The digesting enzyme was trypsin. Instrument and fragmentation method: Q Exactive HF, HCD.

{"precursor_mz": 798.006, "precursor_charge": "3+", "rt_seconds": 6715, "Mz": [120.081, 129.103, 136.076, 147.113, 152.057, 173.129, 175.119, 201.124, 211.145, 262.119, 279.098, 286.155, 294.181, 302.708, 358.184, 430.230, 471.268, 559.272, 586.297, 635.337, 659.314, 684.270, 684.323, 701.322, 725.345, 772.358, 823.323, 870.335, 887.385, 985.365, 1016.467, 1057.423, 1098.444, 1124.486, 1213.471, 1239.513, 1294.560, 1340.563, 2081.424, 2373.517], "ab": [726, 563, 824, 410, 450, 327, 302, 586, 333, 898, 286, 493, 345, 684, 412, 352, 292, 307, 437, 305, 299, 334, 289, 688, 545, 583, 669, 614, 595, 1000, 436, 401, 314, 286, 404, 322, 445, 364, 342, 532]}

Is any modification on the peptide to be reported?
Yes, namely phosphorylation on S19.

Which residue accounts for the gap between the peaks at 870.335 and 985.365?
The residue mass of aspartate (D) is 115.027, which matches the gap of 115.030.

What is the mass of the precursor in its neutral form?
In daltons, 2390.996, from (m/z − 1.00728) × 3.

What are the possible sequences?
VWTSGQVEEYDLDADDINS[Phospho]R
How sure: 0.99
Other candidates: nothing close

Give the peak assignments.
{"136.076": "immonium Y", "175.119": "y1", "279.098": "internal-YD", "286.155": "b2", "358.184": "y3-H3PO4", "471.268": "y4-H3PO4", "586.297": "y5-H3PO4", "659.314": "b6", "684.270": "y5", "701.322": "y6-H3PO4", "772.358": "y7-H3PO4", "870.335": "y7", "887.385": "y8-H3PO4", "985.365": "y8", "1016.467": "b9", "1098.444": "y9", "1213.471": "y10", "1294.560": "b11"}

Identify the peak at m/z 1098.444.
The ion y9 accounts for m/z 1098.444: the last 9 residues (LDADDINSR), charge 1+.